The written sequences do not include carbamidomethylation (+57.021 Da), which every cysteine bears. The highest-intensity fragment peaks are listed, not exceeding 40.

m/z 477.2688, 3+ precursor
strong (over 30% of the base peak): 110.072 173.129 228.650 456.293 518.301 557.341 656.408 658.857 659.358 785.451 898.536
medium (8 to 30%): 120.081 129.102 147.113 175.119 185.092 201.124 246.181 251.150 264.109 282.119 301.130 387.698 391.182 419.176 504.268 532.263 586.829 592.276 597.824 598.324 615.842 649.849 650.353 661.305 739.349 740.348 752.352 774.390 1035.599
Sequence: ISGHHLEVTPAIR [high]
PTMs: none
Precursor mass error: +0.6 ppm
Explained intensity: 78%
Bonds covered: 10 of 12
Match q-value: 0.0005
Organism: Burkholderia thailandensis
Residues the ladder does not order: P10-I12
Fragment matches: 175.119 (y1) | 456.293 (y4) | 228.650 (y4²⁺) | 557.341 (y5) | 656.408 (y6) | 785.451 (y7) | 898.536 (y8) | 1035.599 (y9) | 518.301 (y9²⁺) | 586.829 (y10²⁺) | 658.857 (y12²⁺) | 201.124 (b2) | 532.263 (b5) | 774.390 (b7) | 387.698 (b7²⁺) | 649.849 (y12-H2O²⁺) | 173.129 (a2) | 504.268 (a5) | 251.150 (HL internal) | 264.109 (SGH-H2O internal) | 282.119 (SGH internal) | 419.176 (SGHH internal) | 110.072 (immonium H) | 650.353 (y12-H2O²⁺+i) | 659.358 (y12²⁺+i)

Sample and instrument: Species listed for the study: Homo sapiens and Burkholderia thailandensis. The sample: extract: total lysate (input); fraction: gel band 9. The peptides result from digestion with trypsin. The experiment used Q Exactive as its mass spectrometer.